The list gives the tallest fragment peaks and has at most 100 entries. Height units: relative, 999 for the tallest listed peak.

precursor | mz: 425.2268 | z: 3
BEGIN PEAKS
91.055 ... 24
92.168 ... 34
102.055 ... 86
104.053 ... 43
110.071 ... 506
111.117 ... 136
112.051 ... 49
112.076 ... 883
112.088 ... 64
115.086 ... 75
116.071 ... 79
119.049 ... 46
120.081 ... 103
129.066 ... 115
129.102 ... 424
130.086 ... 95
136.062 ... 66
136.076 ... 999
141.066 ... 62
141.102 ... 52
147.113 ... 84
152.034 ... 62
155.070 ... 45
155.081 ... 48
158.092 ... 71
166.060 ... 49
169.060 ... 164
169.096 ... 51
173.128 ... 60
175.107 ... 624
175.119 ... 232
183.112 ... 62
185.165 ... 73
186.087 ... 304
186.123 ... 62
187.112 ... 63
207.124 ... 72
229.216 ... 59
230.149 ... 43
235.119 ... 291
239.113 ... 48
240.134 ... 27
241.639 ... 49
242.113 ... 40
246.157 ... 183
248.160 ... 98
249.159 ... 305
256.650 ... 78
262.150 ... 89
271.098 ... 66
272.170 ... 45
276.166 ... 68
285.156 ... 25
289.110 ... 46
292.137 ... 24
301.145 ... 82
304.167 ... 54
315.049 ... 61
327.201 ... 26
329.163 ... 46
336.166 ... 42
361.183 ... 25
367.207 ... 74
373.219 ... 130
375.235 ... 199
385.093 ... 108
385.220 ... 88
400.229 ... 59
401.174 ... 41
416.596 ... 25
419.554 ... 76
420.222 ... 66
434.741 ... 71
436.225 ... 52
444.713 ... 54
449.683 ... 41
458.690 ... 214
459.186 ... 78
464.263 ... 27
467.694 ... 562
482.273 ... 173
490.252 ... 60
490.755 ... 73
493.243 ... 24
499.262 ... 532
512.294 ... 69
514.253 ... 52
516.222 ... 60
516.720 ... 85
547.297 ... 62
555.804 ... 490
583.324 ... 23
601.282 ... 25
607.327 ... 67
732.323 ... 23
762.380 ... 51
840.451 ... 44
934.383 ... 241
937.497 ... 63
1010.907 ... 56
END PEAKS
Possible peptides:
1. YIERAEHLSR | secure, 99%
Modified residues: none | Calculated monoisotopic mass: 1272.6575 Da | Mass error: +0.9 ppm | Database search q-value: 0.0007 | Protein: AlphaE superfamily protein (CCNA_01673, A0A0H3C9Z8) | Position in protein: 16-25 | Organism: Caulobacter vibrioides | Measured neutral mass: 1272.659 Da
Assignments: 175.119 y1 +R, 262.150 y2 +S, 375.235 y3 +L, 512.294 y4 +H, 256.650 y4 2+, 434.741 y7 2+ +RAE, 499.262 y8 2+ +E, 555.804 y9 2+ +I, 762.380 b6, 158.092 y1-NH3, 490.252 y8-H2O 2+, 547.297 y9-NH3 2+, 249.159 a2, 419.554 precursor-NH3 3+, 102.055 imm(E), 110.071 imm(H), 112.088 imm(R-NH3), 136.076 imm(Y), 490.755 y8-H2O 2+ iso1

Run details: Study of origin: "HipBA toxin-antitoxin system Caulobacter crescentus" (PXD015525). The analysed material came from Caulobacter vibrioides NA1000. The sample: strain: NA1000; material: cells; genotype: wild type; time: exponential phase; medium: PYE; extract: SCX fraction, IMAC phosphopeptide enrichment. Peptides were generated by digestion with trypsin. Which instrument and fragmentation? Q Exactive and HCD.